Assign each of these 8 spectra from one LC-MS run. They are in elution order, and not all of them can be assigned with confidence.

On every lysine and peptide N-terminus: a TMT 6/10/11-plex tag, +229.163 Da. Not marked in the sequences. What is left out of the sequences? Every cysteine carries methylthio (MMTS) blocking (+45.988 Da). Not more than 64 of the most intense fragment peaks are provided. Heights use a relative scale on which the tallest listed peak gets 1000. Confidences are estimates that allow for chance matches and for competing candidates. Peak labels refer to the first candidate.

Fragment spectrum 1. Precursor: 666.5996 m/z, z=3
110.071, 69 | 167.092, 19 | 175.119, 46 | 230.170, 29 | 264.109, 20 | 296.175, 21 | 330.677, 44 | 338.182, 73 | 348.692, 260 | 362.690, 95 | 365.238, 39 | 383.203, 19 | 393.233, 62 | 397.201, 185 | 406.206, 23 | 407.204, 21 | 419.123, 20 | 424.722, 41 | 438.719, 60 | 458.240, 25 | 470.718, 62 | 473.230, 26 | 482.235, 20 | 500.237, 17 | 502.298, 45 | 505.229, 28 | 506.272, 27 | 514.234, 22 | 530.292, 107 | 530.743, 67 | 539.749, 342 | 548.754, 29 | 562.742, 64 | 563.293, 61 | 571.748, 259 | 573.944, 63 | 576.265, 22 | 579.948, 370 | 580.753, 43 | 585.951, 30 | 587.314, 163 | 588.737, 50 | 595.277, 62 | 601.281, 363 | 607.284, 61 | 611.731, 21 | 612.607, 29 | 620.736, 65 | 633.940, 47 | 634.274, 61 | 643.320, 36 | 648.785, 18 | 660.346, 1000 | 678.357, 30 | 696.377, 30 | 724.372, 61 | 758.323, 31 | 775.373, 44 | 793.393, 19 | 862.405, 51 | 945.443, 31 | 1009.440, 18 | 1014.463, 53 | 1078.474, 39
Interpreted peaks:
175.119  y1 +R
338.182  y2 +Y
758.323  y6
393.233  b1 +Y
530.292  b2 +H
587.314  b3 +G
724.372  b4 +H
362.690  b4 2+
620.736  b8 2+
407.204  y3-H3PO4
506.272  y4-H3PO4
563.293  y5-H3PO4
660.346  y6-H3PO4
330.677  y6-H3PO4 2+
775.373  y7-H3PO4
862.405  y8-H3PO4
1009.440  y9-H3PO4
505.229  y9-H3PO4 2+
793.393  b5-H3PO4
397.201  b5-H3PO4 2+
470.718  b6-H3PO4 2+
514.234  b7-H3PO4 2+
571.748  b8-H3PO4 2+
611.731  b8-H2O 2+
648.785  b10-H3PO4 2+
365.238  a1
502.298  a2
696.377  a4
633.940  precursor-H3PO4 3+
110.071  imm(H)
230.170  whole tag
634.274  precursor-H3PO4 3+ 13C
Ranking: {"YHGHS(+79.97)M(+15.99)SDPGVS(+79.97)YR": "firm"}

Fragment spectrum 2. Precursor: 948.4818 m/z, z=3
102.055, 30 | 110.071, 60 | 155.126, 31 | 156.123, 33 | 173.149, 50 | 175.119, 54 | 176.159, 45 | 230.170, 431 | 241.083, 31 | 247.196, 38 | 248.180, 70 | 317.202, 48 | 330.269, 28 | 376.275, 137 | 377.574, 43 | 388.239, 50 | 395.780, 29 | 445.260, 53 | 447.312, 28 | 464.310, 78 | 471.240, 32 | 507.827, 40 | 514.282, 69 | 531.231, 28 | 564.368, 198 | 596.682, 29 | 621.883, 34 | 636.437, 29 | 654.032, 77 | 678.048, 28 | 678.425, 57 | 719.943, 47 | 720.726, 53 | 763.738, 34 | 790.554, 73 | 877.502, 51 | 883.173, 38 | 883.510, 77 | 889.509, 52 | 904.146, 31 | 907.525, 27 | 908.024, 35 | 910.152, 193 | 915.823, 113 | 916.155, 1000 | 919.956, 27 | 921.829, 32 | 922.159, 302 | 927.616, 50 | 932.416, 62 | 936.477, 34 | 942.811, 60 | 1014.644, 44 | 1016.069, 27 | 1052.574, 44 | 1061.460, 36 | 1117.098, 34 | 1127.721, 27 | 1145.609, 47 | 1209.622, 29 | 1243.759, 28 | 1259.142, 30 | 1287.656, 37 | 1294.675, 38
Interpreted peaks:
376.275  y1 +K
790.554  y3 +GK
395.780  y3 2+
927.616  y4 +H
464.310  y4 2+
1014.644  y5 +S
507.827  y5 2+
1127.721  y6 +L
564.368  y6 2+
621.883  y7 2+ +D
678.425  y8 2+ +L
907.525  y12 2+
317.202  b1 +S
445.260  b2 +Q
514.282  b3-H3PO4
932.416  b7-H3PO4
1061.460  b8-H3PO4
915.823  precursor-H3PO4 3+
942.811  precursor-NH3 3+
102.055  imm(E)
110.071  imm(H)
230.170  whole tag
908.024  y12 2+ 13C
Ranking: {"SQS(+79.97)ESSDEVTELDLSHGKK": "fair", "SQSES(+79.97)SDEVTELDLSHGKK": "speculative", "SQSESS(+79.97)DEVTELDLSHGKK": "speculative"}

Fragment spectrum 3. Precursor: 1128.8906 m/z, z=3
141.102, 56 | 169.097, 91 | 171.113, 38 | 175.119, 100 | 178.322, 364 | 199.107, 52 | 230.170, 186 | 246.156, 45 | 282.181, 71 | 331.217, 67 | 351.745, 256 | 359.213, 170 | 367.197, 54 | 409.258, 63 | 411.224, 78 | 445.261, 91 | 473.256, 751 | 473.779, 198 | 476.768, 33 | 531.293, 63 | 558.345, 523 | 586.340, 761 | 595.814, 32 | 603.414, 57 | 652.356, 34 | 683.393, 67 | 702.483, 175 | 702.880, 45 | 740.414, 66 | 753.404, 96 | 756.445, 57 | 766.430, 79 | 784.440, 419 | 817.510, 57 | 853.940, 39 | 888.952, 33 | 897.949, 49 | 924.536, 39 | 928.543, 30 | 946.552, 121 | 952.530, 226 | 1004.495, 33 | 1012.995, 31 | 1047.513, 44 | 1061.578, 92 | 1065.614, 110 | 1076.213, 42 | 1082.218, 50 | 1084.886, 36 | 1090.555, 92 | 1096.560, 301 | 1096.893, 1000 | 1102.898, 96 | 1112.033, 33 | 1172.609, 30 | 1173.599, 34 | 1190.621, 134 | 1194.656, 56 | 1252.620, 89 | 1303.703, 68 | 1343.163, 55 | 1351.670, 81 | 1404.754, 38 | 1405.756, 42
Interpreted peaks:
175.119  y1 +R
246.156  y2 +A
603.414  y3 +K
702.483  y4 +V
351.745  y4 2+
817.510  y5 +D
409.258  y5 2+
946.552  y6 +E
473.779  y6 2+
1061.578  y7 +D
531.293  y7 2+
1190.621  y8 +E
595.814  y8 2+
1303.703  y9 +I
652.356  y9 2+
1404.754  y10 +T
702.880  y10 2+
753.404  y11 2+ +T
853.940  y13 2+ +SN
359.213  b1 +E
473.256  b2 +N
586.340  b3 +I
683.393  b4 +P
784.440  b5 +T
952.530  b7 +PA
1065.614  b8 +L
1194.656  b9 +E
928.543  y6-H2O
1172.609  y8-H2O
1173.599  y8-NH3
766.430  b5-H2O
331.217  a1
445.261  a2
558.345  a3
756.445  a5
924.536  a7
141.102  internal PA-CO
169.097  internal PA
171.113  internal PT-CO
199.107  internal PT
282.181  internal PAL
367.197  internal PTPA
411.224  internal PALE
230.170  whole tag
1405.756  y10 13C
Ranking: {"ENIPTPALESTES(+79.97)SNTTIEDEDVKAR": "tentative", "ENIPTPALES(+79.97)TESSNTTIEDEDVKAR": "speculative", "ENIPTPALEST(+79.97)ESSNTTIEDEDVKAR": "speculative", "ENIPTPALESTESS(+79.97)NTTIEDEDVKAR": "speculative"}

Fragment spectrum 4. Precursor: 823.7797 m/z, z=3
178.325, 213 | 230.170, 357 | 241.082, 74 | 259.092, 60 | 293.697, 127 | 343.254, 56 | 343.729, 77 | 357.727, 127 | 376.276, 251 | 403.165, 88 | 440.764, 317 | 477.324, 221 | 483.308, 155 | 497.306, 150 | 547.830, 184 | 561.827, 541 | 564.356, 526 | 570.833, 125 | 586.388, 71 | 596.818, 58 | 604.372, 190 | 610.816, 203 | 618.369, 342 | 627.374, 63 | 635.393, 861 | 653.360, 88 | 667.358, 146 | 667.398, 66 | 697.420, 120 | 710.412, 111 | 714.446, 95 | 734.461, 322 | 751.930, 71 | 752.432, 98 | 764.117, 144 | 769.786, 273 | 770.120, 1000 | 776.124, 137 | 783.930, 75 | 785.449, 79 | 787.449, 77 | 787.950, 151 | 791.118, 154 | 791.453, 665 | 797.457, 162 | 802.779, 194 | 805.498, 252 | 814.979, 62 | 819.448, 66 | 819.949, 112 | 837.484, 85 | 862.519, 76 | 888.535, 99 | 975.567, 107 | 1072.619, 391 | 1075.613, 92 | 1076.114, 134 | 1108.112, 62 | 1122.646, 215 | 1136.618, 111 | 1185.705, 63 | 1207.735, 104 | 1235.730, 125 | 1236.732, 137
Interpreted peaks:
376.276  y1 +K
477.324  y2 +T
564.356  y3 +S
635.393  y4 +A
734.461  y5 +V
805.498  y6 +A
1136.618  y9 +PSM(+15.99)
343.254  b1 +L
586.388  b3 +SR
293.697  b3 2+
714.446  b4 +Q
357.727  b4 2+
610.816  b8 2+
667.358  b9 2+ +L
618.369  y4-NH3
888.535  y7-CH4SO
975.567  y8-CH4SO
1072.619  y9-CH4SO
1185.705  y10-CH4SO
697.420  b4-NH3
440.764  b6-H3PO4 2+
497.306  b7-H3PO4 2+
1122.646  b8-H3PO4
561.827  b8-H3PO4 2+
1235.730  b9-H3PO4
710.412  b11-H3PO4 2+
783.930  b12-H3PO4 2+
819.448  b13-H3PO4 2+
791.118  precursor-H3PO4 3+
403.165  internal PSM(+15.99)A
230.170  whole tag
819.949  b13-H3PO4 2+ 13C
1236.732  b9-H3PO4 13C
Ranking: {"LSRQPS(+79.97)IELPSM(+15.99)AVASTK": "firm"}

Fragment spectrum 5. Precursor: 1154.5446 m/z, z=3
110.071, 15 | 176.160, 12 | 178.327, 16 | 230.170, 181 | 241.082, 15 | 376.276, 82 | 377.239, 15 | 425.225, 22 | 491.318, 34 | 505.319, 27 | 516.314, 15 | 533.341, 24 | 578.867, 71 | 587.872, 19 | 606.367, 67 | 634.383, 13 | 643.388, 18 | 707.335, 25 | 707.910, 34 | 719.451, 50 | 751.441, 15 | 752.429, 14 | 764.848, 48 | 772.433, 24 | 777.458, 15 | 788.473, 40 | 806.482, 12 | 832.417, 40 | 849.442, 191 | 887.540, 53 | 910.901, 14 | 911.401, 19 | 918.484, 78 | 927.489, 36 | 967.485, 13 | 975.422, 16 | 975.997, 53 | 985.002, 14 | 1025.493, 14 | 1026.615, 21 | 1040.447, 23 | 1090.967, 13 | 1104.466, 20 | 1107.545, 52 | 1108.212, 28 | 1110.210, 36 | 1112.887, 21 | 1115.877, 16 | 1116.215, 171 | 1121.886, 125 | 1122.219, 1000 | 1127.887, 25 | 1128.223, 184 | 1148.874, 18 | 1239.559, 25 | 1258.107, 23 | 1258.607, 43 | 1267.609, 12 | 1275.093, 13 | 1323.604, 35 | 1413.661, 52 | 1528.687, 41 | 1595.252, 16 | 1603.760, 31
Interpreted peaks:
376.276  y1 +K
505.319  y2 +E
606.367  y3 +T
719.451  y4 +I
377.239  b1 +F
533.341  b2 +R
849.442  b6
425.225  b6 2+
1413.661  b11
707.335  b11 2+
1528.687  b12 +D
764.848  b12 2+
910.901  b14 2+ +YE
975.422  b15 2+ +E
1104.466  b17 2+ +EE
788.473  y5-H3PO4
887.540  y6-H3PO4
578.867  y8-H3PO4 2+
643.388  y9-H3PO4 2+
707.910  y10-H3PO4 2+
772.433  y11-H3PO4 2+
918.484  y13-H3PO4 2+
975.997  y14-H3PO4 2+
1258.107  y19-H3PO4 2+
516.314  b2-NH3
832.417  b6-NH3
1121.886  precursor-H3PO4 3+
1148.874  precursor-NH3 3+
230.170  whole tag
911.401  b14 2+ 13C
1258.607  y19-H3PO4 2+ 13C
Ranking: {"FRGSGDTSNFDDYEEEEIRVS(+79.97)ITEK": "firm"}

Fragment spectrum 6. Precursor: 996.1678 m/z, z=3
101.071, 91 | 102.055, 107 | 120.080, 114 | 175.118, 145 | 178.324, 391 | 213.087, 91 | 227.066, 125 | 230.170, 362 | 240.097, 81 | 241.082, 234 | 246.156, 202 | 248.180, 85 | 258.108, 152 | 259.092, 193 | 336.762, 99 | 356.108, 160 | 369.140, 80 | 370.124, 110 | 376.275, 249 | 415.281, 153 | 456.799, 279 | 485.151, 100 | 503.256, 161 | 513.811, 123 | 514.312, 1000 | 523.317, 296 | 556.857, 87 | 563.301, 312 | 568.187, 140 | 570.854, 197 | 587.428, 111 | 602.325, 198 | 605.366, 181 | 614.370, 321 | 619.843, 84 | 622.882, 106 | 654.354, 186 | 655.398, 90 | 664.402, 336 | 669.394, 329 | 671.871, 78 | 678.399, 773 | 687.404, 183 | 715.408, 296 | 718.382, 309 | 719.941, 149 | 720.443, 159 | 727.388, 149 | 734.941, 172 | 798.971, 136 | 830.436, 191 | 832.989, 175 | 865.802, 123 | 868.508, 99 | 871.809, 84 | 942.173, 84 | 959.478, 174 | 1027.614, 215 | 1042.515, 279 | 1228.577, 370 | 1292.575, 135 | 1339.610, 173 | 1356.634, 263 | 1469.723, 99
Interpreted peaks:
175.118  y1 +R
246.156  y2 +A
503.256  y4 +QE
602.325  y5 +V
715.408  y6 +I
830.436  y7 +D
959.478  y8 +E
1292.575  y11 +GEM(+15.99)
587.428  b1 +K
415.281  b3 2+ +LE
563.301  b5 2+ +T(+79.97)D
619.843  b6 2+ +I
727.388  b8 2+ +SQ
1042.515  y9-CH4SO
1228.577  y11-CH4SO
1356.634  y12-CH4SO
1469.723  y13-CH4SO
456.799  b4-H3PO4 2+
1027.614  b5-H3PO4
514.312  b5-H3PO4 2+
570.854  b6-H3PO4 2+
614.370  b7-H3PO4 2+
654.354  b7-H2O 2+
678.399  b8-H3PO4 2+
718.382  b8-H2O 2+
734.941  b9-H3PO4 2+
798.971  b10-H3PO4 2+
240.097  internal QE-H2O
258.108  internal QE
101.071  imm(Q)
102.055  imm(E)
230.170  whole tag
Ranking: {"KLET(+79.97)DISQIQGEM(+15.99)EDIVQEAR": "firm"}

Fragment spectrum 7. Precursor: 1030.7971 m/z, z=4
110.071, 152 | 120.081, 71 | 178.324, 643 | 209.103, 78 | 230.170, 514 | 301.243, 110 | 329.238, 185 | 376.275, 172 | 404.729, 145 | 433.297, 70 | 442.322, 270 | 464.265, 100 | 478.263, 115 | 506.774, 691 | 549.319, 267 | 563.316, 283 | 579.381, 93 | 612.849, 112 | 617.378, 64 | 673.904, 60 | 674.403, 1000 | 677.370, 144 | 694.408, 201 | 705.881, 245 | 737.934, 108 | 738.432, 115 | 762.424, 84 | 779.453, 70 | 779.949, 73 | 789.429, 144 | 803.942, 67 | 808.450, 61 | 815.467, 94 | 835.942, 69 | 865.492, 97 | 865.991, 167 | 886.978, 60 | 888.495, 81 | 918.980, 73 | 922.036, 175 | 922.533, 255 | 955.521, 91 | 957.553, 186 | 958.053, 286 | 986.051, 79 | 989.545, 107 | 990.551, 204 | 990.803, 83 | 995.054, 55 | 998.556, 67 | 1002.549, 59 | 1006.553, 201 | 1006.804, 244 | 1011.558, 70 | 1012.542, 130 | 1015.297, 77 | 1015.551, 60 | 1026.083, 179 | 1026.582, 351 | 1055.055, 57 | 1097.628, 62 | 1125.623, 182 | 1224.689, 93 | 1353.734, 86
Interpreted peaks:
376.275  y1 +K
433.297  y2 +G
617.378  y4 +PS
674.403  y5 +G
789.429  y6 +D
888.495  y7 +V
989.545  y8 +T
673.904  y9 2+ +K
737.934  y10 2+ +Q
1006.553  y15 2+
329.238  b1 +V
442.322  b2 +I
579.381  b3 +H
694.408  b4 +D
808.450  b5 +N
404.729  b5 2+
955.521  b6 +F
478.263  b6 2+
1012.542  b7 +G
506.774  b7 2+
1125.623  b8 +I
563.316  b8 2+
1224.689  b9 +V
612.849  b9 2+
1353.734  b10 +E
677.370  b10 2+
705.881  b11 2+ +G
762.424  b12 2+ +L
835.942  b13 2+ +M(+15.99)
1055.055  b17 2+
779.453  y11-H3PO4 2+
865.492  y13-H3PO4 2+
922.036  y14-H3PO4 2+
957.553  y15-H3PO4 2+
1026.083  y16-H3PO4 2+
301.243  a1
1097.628  a8
209.103  internal HA
110.071  imm(H)
120.081  imm(F)
230.170  whole tag
738.432  y10 2+ 13C
779.949  y11-H3PO4 2+ 13C
865.991  y13-H3PO4 2+ 13C
922.533  y14-H3PO4 2+ 13C
958.053  y15-H3PO4 2+ 13C
1026.582  y16-H3PO4 2+ 13C
Ranking: {"VIHDNFGIVEGLM(+15.99)TTVHAITAT(+79.97)QKTVDGPSGK": "fair", "VIHDNFGIVEGLM(+15.99)TTVHAIT(+79.97)ATQKTVDGPSGK": "speculative"}

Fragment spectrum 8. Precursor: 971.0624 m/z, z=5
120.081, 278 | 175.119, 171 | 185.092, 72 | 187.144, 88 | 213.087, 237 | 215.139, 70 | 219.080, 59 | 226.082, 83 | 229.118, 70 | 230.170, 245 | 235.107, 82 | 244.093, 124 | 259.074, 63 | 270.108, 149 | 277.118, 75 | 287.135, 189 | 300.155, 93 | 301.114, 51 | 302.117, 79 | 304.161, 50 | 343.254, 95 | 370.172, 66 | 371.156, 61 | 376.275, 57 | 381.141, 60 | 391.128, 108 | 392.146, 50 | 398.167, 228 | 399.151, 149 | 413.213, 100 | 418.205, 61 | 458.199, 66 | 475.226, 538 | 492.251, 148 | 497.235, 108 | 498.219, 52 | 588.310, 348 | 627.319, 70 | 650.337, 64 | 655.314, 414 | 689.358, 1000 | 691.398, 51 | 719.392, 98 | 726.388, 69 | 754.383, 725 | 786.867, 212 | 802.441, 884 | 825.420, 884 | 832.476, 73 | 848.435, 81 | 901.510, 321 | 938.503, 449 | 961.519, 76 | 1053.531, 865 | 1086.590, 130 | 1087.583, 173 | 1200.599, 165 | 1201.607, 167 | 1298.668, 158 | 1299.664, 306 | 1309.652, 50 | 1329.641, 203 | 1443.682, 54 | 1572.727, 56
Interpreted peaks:
175.119  y1 +R
304.161  y2 +E
418.205  y3 +N
475.226  y4 +G
588.310  y5 +I
689.358  y6 +T
802.441  y7 +I
901.510  y8 +V
1086.590  y10 +GQ
1201.607  y11 +D
1298.668  y12 +P
343.254  b1 +L
492.251  b2 +C
655.314  b3 +Y
754.383  b4 +V
825.420  b5 +A
938.503  b6 +L
1053.531  b7 +D
1200.599  b8 +F
1329.641  b9 +E
1443.682  b10 +N
1572.727  b11 +E
287.135  y2-NH3
458.199  y4-NH3
627.319  a3
726.388  a4
185.092  internal PD-CO
187.144  internal IT-CO
213.087  internal PD
215.139  internal IT
219.080  internal M(+15.99)A
226.082  internal EN-H2O
229.118  internal LD
244.093  internal EN
270.108  internal PDG
277.118  internal FE
300.155  internal ALD
301.114  internal DGQ
391.128  internal NEM(+15.99)
392.146  internal DFE
398.167  internal PDGQ
497.235  internal PDGQV
120.081  imm(F)
230.170  whole tag
Ranking: {"LCYVALDFENEM(+15.99)ATAASSSSLEKS(+79.97)YELPDGQVITIGNER": "speculative", "LCYVALDFENEM(+15.99)ATAAS(+79.97)SSSLEKSYELPDGQVITIGNER": "speculative", "LCYVALDFENEM(+15.99)ATAASS(+79.97)SSLEKSYELPDGQVITIGNER": "speculative", "LCYVALDFENEM(+15.99)ATAASSS(+79.97)SLEKSYELPDGQVITIGNER": "speculative"}

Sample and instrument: The specimen is from Mus musculus. Tissue proteins extracted, trypsin digested, TMT 10-plex labeled and pooled; acetyl-lysine immunoaffinity enrichment, then TiO2 phosphopeptide enrichment of flow-through; 2D nanoLC-MS/MS on Dionex UltiMate 3000 with Orbitrap Fusion Lumos, MS2 quantification. Conditions of this sample: strain: C57BL/6J; material: quadriceps muscle; extract: TiO2 phosphopeptide enrichment (acetyl-lysine flow-through); sex: male; mixed groups: young, aged, aged + Corylin, pooled reference. Digestion of the proteins employed trypsin. The peptides were measured on Orbitrap Fusion Lumos.